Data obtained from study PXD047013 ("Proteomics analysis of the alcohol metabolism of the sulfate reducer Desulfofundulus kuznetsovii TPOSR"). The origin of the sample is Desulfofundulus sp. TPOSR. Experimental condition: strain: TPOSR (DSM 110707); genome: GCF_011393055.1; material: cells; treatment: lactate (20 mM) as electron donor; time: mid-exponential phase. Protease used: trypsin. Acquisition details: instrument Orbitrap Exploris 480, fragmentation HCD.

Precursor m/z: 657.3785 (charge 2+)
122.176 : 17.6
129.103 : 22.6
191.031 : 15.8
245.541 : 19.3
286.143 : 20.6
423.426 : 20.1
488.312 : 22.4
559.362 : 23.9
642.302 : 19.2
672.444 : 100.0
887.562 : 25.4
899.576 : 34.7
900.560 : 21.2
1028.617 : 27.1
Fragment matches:
488.312  y4
559.362  y5 +A
672.444  y6 +L
899.576  y8 +NI
1028.617  y9 +E
286.143  b3 +ADV
642.302  b6 +ENI
Shortlist:
1. ADVENILAILSR (90%)
Molecular formula: C57H100N16O19 | Explained intensity: 64% | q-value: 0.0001 | Measured neutral mass: 1312.742 Da | Residues the ladder does not order: A1-V3, N5-I6, I9-R12